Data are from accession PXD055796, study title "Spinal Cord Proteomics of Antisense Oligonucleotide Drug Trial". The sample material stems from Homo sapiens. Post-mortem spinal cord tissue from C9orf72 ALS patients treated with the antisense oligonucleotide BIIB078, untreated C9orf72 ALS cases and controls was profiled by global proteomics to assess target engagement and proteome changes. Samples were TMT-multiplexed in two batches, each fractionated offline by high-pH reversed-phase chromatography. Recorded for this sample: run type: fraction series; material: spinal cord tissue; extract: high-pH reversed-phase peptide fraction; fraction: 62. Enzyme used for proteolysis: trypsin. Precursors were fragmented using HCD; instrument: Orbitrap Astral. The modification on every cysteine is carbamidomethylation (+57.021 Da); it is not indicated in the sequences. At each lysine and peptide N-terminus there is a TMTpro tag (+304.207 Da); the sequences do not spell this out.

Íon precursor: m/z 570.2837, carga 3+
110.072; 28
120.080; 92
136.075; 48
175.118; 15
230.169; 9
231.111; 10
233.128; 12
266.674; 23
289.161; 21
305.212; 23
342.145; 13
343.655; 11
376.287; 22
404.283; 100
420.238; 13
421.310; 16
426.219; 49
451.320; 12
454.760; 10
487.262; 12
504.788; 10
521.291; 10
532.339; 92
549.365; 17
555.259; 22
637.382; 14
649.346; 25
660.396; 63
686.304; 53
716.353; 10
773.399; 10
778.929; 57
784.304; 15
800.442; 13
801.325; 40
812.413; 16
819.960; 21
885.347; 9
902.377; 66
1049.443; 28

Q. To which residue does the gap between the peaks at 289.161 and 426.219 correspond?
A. Here the gap is 137.058, a match for histidine (H) with its residue mass of 137.059.

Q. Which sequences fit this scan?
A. {"VQQFTDMEHNR": 0.99}

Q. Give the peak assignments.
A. 110.072 H immonium, 120.080 F immonium, 175.118 y1, 289.161 y2, 305.212 tag ion, 343.655 y5++, 376.287 a1, 404.283 b1, 426.219 y3, 532.339 b2, 555.259 y4, 660.396 b3, 686.304 y5, 784.304 y6-NH3, 801.325 y6, 885.347 y7-NH3, 902.377 y7, 1049.443 y8

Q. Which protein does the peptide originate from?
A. Fatty acid synthase (FASN, P49327), residues 2372 to 2382.

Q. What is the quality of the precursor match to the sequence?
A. The theoretical value, m/z 570.2847, yields a relative error of -1.8 ppm.

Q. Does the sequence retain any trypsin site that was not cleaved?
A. None.